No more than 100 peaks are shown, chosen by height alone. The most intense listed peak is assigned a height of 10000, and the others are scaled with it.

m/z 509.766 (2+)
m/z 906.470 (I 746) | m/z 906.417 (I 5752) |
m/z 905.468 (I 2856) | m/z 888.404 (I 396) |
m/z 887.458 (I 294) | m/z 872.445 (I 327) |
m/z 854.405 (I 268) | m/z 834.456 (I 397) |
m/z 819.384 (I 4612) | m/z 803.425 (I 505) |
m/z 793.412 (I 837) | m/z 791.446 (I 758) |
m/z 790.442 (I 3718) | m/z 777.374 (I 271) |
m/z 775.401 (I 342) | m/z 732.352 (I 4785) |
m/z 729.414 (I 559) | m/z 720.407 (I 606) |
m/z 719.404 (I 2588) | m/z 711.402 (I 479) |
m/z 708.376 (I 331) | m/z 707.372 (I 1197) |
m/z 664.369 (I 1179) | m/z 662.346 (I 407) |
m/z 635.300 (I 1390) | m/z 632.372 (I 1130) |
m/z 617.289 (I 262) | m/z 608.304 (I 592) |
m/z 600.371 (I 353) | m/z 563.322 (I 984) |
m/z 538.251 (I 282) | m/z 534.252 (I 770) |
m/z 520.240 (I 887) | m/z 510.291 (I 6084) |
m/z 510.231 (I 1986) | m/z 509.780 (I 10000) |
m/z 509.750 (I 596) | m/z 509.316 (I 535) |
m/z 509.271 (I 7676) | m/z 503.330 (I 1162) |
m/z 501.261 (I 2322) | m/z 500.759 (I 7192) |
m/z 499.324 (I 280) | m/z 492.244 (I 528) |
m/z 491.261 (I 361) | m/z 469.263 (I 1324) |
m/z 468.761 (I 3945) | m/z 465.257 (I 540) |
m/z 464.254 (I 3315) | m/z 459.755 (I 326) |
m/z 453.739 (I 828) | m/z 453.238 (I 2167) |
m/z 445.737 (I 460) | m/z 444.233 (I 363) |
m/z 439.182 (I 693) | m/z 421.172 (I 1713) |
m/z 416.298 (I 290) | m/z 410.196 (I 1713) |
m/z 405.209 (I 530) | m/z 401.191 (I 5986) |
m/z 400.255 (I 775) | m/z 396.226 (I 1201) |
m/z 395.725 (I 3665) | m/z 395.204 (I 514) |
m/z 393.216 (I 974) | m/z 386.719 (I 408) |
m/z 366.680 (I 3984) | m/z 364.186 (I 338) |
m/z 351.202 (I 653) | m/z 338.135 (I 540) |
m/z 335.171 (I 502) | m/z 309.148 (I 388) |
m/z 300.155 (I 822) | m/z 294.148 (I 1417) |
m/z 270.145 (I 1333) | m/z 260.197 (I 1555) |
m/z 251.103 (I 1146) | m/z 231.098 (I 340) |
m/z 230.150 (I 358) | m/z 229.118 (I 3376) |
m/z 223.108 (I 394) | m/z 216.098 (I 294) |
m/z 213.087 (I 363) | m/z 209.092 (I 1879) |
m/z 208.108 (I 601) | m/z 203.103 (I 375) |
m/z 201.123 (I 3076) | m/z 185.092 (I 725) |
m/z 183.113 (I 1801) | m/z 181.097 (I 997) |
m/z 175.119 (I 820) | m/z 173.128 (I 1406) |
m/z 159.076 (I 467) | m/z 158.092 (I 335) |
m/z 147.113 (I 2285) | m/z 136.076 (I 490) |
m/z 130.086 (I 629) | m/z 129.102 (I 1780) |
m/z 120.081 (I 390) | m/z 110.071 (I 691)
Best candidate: QPETVAVM(+15.99)K
How sure: 99%
PTMs: oxidation on M8; Share of listed intensity explained: 22%; Bond coverage: 8 of 8; From protein: Carboxypeptidase M (CPM, P14384); Position in protein: 168-176; Protein's organism: Homo sapiens; Order taken from the database: none
Explained peaks: y1 147.113 | y2 294.148 | y3 393.216 | y4 464.254 | y5 563.322 | y6 664.369 | y7 793.412 | y8++ 445.737 | y1-H2O 129.102 | y1-NH3 130.086 | y2-CH4SO 230.150 | y4-CH4SO 400.255 | y5-CH4SO 499.324 | y6-CH4SO 600.371 | y7-CH4SO 729.414 | y7-H2O 775.401 | b2-H2O 208.108 | b2-NH3 209.092 | b3-NH3 338.135 | b4-NH3 439.182 | b5-NH3 538.251 | b6-H2O 608.304 | b7-H2O 707.372 | b8-H2O 854.405 | parent-H2O++ 500.759 | y4 iso1 465.257 | parent-H2O++ iso1 501.261 | b7-H2O iso1 708.376
Further peaks fit a co-eluting peptide: ISSPTETER, charge 2, m/z 510.26; its peaks: y1 175.119 | b2 201.123 | y3 405.209 | y4 534.252 | y5 635.300 | y6 732.352 | y7 819.384 | y8 906.417

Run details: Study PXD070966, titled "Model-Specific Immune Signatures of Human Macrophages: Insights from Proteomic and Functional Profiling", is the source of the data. The sample was sourced from Homo sapiens. The sample was digested using trypsin. Mass spectrometer Orbitrap Exploris 480, fragmentation HCD.